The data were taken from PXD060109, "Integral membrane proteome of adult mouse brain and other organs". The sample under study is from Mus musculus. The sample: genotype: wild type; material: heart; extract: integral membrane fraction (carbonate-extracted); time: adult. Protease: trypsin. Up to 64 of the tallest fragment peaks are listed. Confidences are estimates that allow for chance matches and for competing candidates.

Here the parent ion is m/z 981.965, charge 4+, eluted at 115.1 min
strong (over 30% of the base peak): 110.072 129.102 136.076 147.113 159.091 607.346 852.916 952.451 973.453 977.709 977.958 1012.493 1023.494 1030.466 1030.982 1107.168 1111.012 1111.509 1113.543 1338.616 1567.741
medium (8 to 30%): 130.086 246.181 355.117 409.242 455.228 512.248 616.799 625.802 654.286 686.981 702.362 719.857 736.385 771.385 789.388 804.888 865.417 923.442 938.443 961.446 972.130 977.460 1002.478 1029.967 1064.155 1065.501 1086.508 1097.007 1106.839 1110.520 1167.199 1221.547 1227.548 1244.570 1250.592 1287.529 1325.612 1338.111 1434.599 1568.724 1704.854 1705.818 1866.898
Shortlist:
1) REVMSVSYASTNLEWLHGC(+57.02)PPPYHTFEEPTYVK | near certain, 99%
Mods: carbamidomethylation on C19
Theoretical neutral mass: 3923.8287 Da
Intensity explained: 82%
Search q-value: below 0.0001
Stretches of unproven order: R1-V6, T11-N12, P20-Y23, P29-T30
Matched peaks: y(1) 147.113, y(2) 246.181, y(3) 409.242, y(5) 607.346, y(6) 736.385, y(7) 865.417, y(8) 1012.493, y(9) 1113.543, y(10) 1250.592, y(10)^2+ 625.802, y(14)^2+ 852.916, y(16)^2+ 961.446, y(17)^2+ 1029.967, y(17)^3+ 686.981, y(18)^2+ 1086.508, y(26)^2+ 1568.724, b(6) 702.362, b(7) 789.388, b(8) 952.451, b(9) 1023.494, b(9)^2+ 512.248, b(10) 1110.520, b(12) 1325.612, b(13)^2+ 719.857, b(14) 1567.741, b(16) 1866.898, b(17)^2+ 1002.478, b(18)^2+ 1030.982, b(19)^2+ 1111.012, b(23)^2+ 1338.111, b(28)^3+ 1106.839, y(1)-H2O 129.102, y(1)-NH3 130.086, y(10)-H2O^2+ 616.799, b(7)-H2O 771.385, p-H2O^4+ 977.460, p-NH3^4+ 977.709, internal-HGC(+57.02) 355.117, internal-PPPY 455.228, immonium H 110.072, immonium Y 136.076, immonium W 159.091, p-NH3^4+ isotope 977.958, y(17)^2+ isotope 1030.466, b(28)^3+ isotope 1107.168, b(19)^2+ isotope 1111.509, b(23)^2+ isotope 1338.616